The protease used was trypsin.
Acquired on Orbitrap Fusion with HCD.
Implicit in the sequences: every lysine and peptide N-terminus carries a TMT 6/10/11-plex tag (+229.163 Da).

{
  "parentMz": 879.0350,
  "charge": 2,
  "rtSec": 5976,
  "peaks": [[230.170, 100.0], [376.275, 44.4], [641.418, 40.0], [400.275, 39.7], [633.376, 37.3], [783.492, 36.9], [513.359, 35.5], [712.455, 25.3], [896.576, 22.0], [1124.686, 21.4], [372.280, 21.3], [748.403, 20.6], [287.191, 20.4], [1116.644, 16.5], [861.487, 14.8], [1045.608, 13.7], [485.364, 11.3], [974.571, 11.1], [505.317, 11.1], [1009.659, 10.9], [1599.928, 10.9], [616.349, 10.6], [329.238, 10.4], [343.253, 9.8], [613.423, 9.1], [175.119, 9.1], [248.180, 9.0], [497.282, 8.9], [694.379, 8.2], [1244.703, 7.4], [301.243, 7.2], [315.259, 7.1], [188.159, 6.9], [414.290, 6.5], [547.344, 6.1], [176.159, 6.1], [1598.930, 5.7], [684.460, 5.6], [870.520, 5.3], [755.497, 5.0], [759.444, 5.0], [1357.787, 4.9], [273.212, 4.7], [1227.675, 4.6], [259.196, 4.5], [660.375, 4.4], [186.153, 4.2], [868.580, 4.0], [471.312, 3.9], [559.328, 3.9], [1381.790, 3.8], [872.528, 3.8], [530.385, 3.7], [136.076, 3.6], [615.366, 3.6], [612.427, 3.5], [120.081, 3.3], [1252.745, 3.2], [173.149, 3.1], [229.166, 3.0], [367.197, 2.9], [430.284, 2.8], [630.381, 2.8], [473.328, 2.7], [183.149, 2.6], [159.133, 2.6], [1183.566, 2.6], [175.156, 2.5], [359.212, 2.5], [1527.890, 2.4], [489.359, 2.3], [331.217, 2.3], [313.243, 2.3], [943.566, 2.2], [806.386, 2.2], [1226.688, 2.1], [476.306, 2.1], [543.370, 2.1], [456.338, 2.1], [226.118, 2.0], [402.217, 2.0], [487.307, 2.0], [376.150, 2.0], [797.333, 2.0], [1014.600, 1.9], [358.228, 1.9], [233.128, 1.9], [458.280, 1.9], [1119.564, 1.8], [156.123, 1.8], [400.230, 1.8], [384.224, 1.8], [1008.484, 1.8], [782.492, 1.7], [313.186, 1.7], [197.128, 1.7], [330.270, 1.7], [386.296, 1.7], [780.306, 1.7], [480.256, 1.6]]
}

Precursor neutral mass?
Using (m/z − 1.00728) × 2, the mass is 1756.055 Da.

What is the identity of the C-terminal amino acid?
K, lysine.

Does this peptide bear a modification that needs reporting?
None to report.

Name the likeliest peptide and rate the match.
{"GLLQAALLDQEK": "99%"}

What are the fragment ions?
230.17	whole tag
259.20	a1
287.19	b1
313.19	internal LQA
372.28	a2
376.28	y1
384.22	internal LQAA
400.28	b2
485.36	a3
487.31	y2-H2O
505.32	y2
513.36	b3
613.42	a4
615.37	y3-H2O
616.35	y3-NH3
633.38	y3
641.42	b4
684.46	a5
712.46	b5
748.40	y4
755.50	a6
783.49	b6
861.49	y5
868.58	a7
870.52	parent-NH3^2
896.58	b7
974.57	y6
1009.66	b8
1045.61	y7
1116.64	y8
1124.69	b9
1226.69	y9-H2O
1227.68	y9-NH3
1244.70	y9
1252.75	b10
1357.79	y10
1381.79	b11

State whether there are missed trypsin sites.
No, none.

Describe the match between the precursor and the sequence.
The theoretical value, m/z 879.0323, yields a relative error of +3.1 ppm.